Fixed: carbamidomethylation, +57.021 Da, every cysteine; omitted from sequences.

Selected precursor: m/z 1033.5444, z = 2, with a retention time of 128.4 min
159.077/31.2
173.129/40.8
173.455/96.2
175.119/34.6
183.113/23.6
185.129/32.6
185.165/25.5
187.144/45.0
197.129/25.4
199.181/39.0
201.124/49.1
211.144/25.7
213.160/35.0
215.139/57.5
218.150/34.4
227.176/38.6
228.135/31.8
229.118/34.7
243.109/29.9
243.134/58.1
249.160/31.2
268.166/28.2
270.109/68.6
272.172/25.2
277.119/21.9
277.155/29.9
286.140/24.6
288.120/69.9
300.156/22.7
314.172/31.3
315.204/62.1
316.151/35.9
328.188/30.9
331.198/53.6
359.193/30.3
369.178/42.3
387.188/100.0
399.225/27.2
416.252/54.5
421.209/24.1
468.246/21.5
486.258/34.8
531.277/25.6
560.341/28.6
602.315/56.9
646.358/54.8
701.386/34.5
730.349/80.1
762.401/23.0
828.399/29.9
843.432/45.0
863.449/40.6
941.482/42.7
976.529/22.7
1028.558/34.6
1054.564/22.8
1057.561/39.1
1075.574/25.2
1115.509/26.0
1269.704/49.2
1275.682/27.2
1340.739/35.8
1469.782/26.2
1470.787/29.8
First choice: AIIEAFEYGVLDVPFAPSK (60%)
Peak identities:
159.077/31.2 "?"
173.129/40.8 "?"
173.455/96.2 "?"
175.119/34.6 "?"
183.113/23.6 "?"
185.129/32.6 "b2"
185.165/25.5 "?"
187.144/45.0 "?"
197.129/25.4 "?"
199.181/39.0 "?"
201.124/49.1 "?"
211.144/25.7 "?"
213.160/35.0 "?"
215.139/57.5 "?"
218.150/34.4 "?"
227.176/38.6 "?"
228.135/31.8 "?"
229.118/34.7 "?"
243.109/29.9 "?"
243.134/58.1 "?"
249.160/31.2 "?"
268.166/28.2 "?"
270.109/68.6 "?"
272.172/25.2 "?"
277.119/21.9 "?"
277.155/29.9 "?"
286.140/24.6 "?"
288.120/69.9 "?"
300.156/22.7 "?"
314.172/31.3 "y3-NH3"
315.204/62.1 "?"
316.151/35.9 "?"
328.188/30.9 "?"
331.198/53.6 "y3"
359.193/30.3 "?"
369.178/42.3 "?"
387.188/100.0 "?"
399.225/27.2 "?"
416.252/54.5 "?"
421.209/24.1 "?"
468.246/21.5 "?"
486.258/34.8 "?"
531.277/25.6 "?"
560.341/28.6 "?"
602.315/56.9 "?"
646.358/54.8 "y6"
701.386/34.5 "?"
730.349/80.1 "?"
762.401/23.0 "?"
828.399/29.9 "?"
843.432/45.0 "y8-NH3"
863.449/40.6 "?"
941.482/42.7 "y17²⁺"
976.529/22.7 "?"
1028.558/34.6 "?"
1054.564/22.8 "?"
1057.561/39.1 "?"
1075.574/25.2 "?"
1115.509/26.0 "?"
1269.704/49.2 "?"
1275.682/27.2 "y12-NH3"
1340.739/35.8 "?"
1469.782/26.2 "?"
1470.787/29.8 "?"

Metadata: This sample is of Fusobacterium nucleatum subsp. nucleatum ATCC 23726 origin. Recorded for this sample: strain: ATCC 23726; material: cells; genome: NZ_CP028109.1. Enzyme: trypsin. Instrument: Orbitrap Fusion (fragmentation by HCD).